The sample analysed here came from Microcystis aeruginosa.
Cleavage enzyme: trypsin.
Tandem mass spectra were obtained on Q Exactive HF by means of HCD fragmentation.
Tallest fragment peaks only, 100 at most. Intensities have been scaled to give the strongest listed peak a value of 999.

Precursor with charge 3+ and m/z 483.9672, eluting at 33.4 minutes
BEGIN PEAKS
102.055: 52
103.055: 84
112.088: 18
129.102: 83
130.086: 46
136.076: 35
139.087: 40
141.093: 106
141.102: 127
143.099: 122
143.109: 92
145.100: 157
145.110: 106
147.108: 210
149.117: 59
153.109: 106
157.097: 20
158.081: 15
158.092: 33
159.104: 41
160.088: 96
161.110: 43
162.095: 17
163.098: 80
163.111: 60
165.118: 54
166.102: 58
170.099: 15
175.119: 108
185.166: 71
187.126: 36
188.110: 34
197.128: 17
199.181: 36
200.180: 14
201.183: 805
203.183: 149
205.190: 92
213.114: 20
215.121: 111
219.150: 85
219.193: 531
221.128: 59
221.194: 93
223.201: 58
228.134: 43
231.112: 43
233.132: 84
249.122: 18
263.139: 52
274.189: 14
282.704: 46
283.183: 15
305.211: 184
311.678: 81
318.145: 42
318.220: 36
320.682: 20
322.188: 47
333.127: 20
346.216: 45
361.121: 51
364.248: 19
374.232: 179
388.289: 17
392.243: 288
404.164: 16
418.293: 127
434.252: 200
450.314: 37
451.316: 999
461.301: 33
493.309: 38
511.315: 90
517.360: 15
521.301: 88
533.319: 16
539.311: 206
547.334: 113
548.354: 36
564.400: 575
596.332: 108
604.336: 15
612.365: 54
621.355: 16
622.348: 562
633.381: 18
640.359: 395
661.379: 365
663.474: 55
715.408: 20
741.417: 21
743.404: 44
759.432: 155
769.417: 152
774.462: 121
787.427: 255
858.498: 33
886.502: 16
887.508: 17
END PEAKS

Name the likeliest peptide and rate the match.
[iTRAQ8plex]-SFTFVLK[iTRAQ8plex]
Assignment confidence: 98%

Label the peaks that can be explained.
y1 (451.316); y2 (564.400); b3-H2O (622.348); b3 (640.359); b1 (392.243); b4 (787.427); b2 (539.311); whole tag (305.211); a4 (759.432); b4-H2O (769.417); a2 (511.315); b2-H2O (521.301); y3 (663.474); a3 (612.365); y2^2+ (282.704); a5 (858.498); a1 (364.248); b5 isotope (887.508); b5 (886.502); y2-NH3^2+ (274.189)

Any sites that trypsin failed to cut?
Zero.